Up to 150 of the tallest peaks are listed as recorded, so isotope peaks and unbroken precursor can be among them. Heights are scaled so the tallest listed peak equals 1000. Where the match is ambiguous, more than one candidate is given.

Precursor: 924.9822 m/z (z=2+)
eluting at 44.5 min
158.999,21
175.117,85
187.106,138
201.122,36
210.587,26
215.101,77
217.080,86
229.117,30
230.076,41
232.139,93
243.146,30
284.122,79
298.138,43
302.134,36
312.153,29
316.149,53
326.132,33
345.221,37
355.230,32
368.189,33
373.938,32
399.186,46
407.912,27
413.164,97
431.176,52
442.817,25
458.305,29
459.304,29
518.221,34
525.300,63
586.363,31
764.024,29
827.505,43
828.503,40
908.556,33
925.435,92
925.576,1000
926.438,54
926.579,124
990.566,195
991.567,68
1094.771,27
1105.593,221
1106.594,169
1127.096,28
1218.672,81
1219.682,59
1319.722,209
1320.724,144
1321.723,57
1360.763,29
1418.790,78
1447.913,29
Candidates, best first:
1. DVSEVTIDYQLQLLGR (secure)
Elemental formula: C81H133N21O28
Precursor error: -7.1 ppm
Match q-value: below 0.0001
Protein: Uncharacterized protein (Fjoh_1486, A5FJV6)
Location: 165-180
Species: Flavobacterium johnsoniae
Fragment annotation:
175.117 y1
232.139 y2
345.221 y3
458.305 y4
586.363 y5
827.505 y7
990.566 y8
1105.593 y9
1218.672 y10
1319.722 y11
1418.790 y12
215.101 b2
302.134 b3
431.176 b4
284.122 b3-H2O
413.164 b4-H2O
187.106 a2
201.122 int VT
217.080 int SE
229.117 int EV
298.138 int VSE-H2O
316.149 int VSE
355.230 int LQL
828.503 y7 isotope
991.567 y8 isotope
1106.594 y9 isotope
1219.682 y10 isotope
1320.724 y11 isotope
1321.723 y11 2nd isotope

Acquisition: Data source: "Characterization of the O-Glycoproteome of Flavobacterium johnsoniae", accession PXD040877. The biological source of the sample is Flavobacterium johnsoniae UW101. Sample details: strain: UW101; material: soluble fraction; extract: SDS-PAGE gel bands, trypsin digest. Cleavage enzyme: trypsin. What were the spectra measured on? Orbitrap Fusion Lumos.